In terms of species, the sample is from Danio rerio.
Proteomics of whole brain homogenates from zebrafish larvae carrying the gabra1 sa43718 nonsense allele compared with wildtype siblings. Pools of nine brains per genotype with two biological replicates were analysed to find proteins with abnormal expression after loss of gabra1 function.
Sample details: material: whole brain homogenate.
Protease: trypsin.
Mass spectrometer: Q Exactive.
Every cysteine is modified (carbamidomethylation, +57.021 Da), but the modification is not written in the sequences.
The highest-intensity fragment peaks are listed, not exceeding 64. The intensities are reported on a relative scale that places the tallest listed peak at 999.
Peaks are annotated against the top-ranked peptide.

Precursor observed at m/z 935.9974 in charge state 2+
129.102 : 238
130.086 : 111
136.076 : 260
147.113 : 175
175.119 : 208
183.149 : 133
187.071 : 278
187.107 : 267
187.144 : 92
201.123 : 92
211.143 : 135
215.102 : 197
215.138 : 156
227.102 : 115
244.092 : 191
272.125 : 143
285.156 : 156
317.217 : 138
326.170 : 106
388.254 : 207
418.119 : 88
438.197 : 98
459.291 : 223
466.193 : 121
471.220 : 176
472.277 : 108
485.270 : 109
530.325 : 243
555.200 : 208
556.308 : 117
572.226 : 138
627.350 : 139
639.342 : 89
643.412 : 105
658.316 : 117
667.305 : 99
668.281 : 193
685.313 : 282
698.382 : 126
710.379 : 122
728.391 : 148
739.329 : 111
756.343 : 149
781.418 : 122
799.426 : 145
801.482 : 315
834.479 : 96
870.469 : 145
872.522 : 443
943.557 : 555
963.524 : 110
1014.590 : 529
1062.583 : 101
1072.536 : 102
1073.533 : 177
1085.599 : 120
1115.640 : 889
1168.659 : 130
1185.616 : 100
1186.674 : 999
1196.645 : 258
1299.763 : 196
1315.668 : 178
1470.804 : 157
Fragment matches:
* 147.113 = y1 +K
* 317.217 = y3 +AV
* 388.254 = y4 +A
* 459.291 = y5 +A
* 530.325 = y6 +A
* 643.412 = y7 +L
* 801.482 = y9 +SA
* 872.522 = y10 +A
* 943.557 = y11 +A
* 472.277 = y11 2+
* 1014.590 = y12 +A
* 1115.640 = y13 +T
* 1186.674 = y14 +A
* 1299.763 = y15 +L
* 1470.804 = y17 +GN
* 215.102 = b2 +DV
* 272.125 = b3 +G
* 572.226 = b6 +EGN
* 685.313 = b7 +L
* 756.343 = b8 +A
* 129.102 = y1-H2O
* 130.086 = y1-NH3
* 1168.659 = y14-H2O
* 555.200 = b6-NH3
* 667.305 = b7-H2O
* 668.281 = b7-NH3
* 739.329 = b8-NH3
* 187.107 = a2
* 187.071 = GE internal
* 244.092 = GEG internal
* 285.156 = GNL internal
Candidates, best first: {"DVGEGNLATAAASALAAAAVK": "secure, 99%"}
Mods: none
Formula: C79H135N23O29
Monoisotopic mass: 1869.9796 Da
Mass error: +0.3 ppm
Matched intensity: 65%
Backbone bonds with an ion: 16 of 20
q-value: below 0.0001
Source protein: SWI/SNF complex subunit SMARCC2 (smarcc2, A0A8M9Q5E9)
Position in protein: 844-864
Species: Danio rerio
Measured neutral mass: 1869.980 Da
Order taken from the database: D1-V2, G5-N6, S13-A14, A19-V20